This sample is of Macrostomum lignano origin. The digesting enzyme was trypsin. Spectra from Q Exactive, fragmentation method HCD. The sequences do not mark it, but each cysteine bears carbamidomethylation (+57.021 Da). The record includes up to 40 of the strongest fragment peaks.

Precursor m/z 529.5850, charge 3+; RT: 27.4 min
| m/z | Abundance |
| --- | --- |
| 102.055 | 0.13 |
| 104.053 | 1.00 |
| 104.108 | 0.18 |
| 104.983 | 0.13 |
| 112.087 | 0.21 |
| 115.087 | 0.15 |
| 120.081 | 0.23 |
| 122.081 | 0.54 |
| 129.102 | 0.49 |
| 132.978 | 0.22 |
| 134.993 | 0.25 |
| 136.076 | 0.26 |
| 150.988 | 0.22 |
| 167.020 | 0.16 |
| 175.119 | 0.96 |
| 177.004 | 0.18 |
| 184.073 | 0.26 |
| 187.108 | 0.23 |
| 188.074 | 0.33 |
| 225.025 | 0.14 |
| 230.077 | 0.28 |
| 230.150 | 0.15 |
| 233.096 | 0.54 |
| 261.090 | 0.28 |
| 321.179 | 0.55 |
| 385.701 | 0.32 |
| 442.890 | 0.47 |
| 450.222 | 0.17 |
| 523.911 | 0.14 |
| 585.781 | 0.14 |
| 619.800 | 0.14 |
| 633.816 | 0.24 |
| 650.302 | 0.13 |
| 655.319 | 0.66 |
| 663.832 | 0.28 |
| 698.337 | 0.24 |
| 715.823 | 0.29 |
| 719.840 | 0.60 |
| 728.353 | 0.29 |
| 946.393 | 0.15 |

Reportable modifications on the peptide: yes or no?
The answer is no.

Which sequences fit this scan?
1) MEAAREEEYFRR: 99%

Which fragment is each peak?
mz,ion
102.055,E immonium
104.053,M immonium
112.087,R-NH3 immonium
120.081,F immonium
136.076,Y immonium
175.119,y1
233.096,a2
261.090,b2
321.179,y4 2+
385.701,y5 2+
442.890,y10 3+
450.222,y6 2+
523.911,precursor-NH3 3+
619.800,y9-NH3 2+
655.319,y10-NH3 2+
663.832,y10 2+
719.840,y11-NH3 2+
728.353,y11 2+
946.393,b8